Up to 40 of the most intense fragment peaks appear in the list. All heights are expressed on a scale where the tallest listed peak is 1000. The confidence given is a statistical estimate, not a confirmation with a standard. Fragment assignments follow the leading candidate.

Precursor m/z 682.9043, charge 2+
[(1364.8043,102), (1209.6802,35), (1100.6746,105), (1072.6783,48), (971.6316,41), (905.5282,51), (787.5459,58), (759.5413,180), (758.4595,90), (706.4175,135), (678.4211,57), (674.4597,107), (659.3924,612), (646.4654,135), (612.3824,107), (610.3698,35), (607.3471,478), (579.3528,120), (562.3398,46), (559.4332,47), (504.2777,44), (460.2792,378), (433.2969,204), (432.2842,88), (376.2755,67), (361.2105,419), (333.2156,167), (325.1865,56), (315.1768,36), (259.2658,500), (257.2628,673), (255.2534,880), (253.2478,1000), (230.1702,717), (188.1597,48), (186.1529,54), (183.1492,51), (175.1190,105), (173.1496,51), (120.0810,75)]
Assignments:
  376.2755 y1
  433.2969 y2
  562.3398 y3
  659.3924 y4
  758.4595 y5
  905.5282 y6
  361.2105 b1
  460.2792 b2
  607.3471 b3
  706.4175 b4
  333.2156 a1
  432.2842 a2
  579.3528 a3
  678.4211 a4
  1364.8043 prec
  120.0810 imm F
  230.1702 intact tag
Hits: {"[TMT6plex]-MVFVPEGK[TMT6plex]": "99%"}
Modified residues: a TMT 6/10/11-plex tag on the N-terminus and a TMT 6/10/11-plex tag on K8; Cleavages seen: 7 of 7; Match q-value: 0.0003; Residues the ladder does not order: none

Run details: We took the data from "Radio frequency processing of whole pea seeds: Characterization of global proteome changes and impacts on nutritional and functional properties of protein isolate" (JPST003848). Origin (species): Lathyrus oleraceus subsp. oleraceus. Sample conditions: material: seed protein isolate. Enzyme used for proteolysis: trypsin. MS/MS acquired on Q Exactive.